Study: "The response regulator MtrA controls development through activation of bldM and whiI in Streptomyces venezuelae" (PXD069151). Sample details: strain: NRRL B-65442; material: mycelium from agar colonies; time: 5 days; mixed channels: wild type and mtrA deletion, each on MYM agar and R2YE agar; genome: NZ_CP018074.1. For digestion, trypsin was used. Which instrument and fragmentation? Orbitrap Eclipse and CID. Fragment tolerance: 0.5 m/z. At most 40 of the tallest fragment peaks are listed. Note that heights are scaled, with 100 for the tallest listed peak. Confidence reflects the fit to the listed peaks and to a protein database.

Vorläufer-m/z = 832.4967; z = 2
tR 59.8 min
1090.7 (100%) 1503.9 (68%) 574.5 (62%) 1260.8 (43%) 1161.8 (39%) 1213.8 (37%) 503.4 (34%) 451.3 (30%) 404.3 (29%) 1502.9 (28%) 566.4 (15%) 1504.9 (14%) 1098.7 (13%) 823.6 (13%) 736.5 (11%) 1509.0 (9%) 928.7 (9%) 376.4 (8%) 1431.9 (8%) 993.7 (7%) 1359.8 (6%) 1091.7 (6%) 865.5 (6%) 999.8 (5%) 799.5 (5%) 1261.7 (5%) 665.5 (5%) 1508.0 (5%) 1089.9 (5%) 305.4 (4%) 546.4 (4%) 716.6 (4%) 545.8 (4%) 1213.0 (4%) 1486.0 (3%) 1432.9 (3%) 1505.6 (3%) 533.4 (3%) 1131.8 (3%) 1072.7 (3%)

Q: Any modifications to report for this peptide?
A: Yes: a TMTpro tag on the N-terminus and a TMTpro tag on K11.

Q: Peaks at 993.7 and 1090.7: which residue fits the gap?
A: Taking the difference yields 97.0, in agreement with proline (P), residue mass 97.1.

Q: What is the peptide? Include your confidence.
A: [TMTpro]-VVAPGAEAVDK[TMTpro] - very high, 99%

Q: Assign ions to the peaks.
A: {"a1": 376.4, "b1": 404.3, "y1": 451.3, "b2": 503.4, "y8(2+)": 545.8, "a3": 546.4, "y2": 566.4, "b3": 574.5, "y3": 665.5, "y4": 736.5, "b6": 799.5, "precursor-H2O(2+)": 823.6, "y5": 865.5, "b7": 928.7, "y7": 993.7, "b8": 999.8, "y8-H2O": 1072.7, "y8": 1090.7, "y8 isotope": 1091.7, "b9": 1098.7, "y9": 1161.8, "b10": 1213.8, "y10": 1260.8, "y10 isotope": 1261.7}

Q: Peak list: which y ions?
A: y1, y2, y3, y4, y5, y7, y8, y9 and y10.